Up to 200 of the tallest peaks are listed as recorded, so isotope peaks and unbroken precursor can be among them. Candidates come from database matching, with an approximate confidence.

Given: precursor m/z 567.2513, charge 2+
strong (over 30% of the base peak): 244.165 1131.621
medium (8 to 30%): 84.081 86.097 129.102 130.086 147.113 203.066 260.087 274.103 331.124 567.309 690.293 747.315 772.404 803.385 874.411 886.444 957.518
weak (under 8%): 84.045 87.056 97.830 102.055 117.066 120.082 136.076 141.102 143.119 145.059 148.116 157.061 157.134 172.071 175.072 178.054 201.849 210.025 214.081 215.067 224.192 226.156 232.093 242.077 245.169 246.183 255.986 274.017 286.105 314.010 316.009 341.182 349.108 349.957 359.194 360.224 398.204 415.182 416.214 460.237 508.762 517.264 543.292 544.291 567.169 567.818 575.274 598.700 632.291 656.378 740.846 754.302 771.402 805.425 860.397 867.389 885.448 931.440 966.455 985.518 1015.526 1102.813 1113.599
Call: (+57.02)-SDAIDDTDPK
ID confidence: speculative
Other possibilities: SD(+57.02)AIDDTDPK (speculative); SDAIDD(+57.02)TDPK (speculative); SDAIDDTD(+57.02)PK (speculative)
The fragments leave the site open.
Observed mass: 1132.488 Da
Peaks accounted for for the first candidate:
84.081 K-17 immonium
86.097 L/I immonium
117.066 a_1
129.102 y_1-18
130.086 y_1-17
145.059 b_1
147.113 y_1
148.116 y_1 M+1
226.156 y_2-18
232.093 a_2
242.077 b_2-18
244.165 y_2
245.169 y_2 M+1
260.087 b_2
331.124 b_3
341.182 y_3-18
359.194 y_3
415.182 int. DAID
460.237 y_4
575.274 y_5
690.293 y_6
803.385 y_7
874.411 y_8

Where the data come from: Source species: Flavobacterium johnsoniae. Recorded for this sample: strain: CJ1827 (streptomycin-resistant derivative of ATCC 17061); material: cell lysate; medium: Casitone Yeast Extract (CYE); extract: anti-GFP co-immunoprecipitation after DSSO cross-linking. Proteins were cut into peptides with trypsin. Measurements were performed with Q Exactive Plus as the instrument. Peaks come from MaxQuant's processed lists, in which most multiply charged fragments are given as 1+.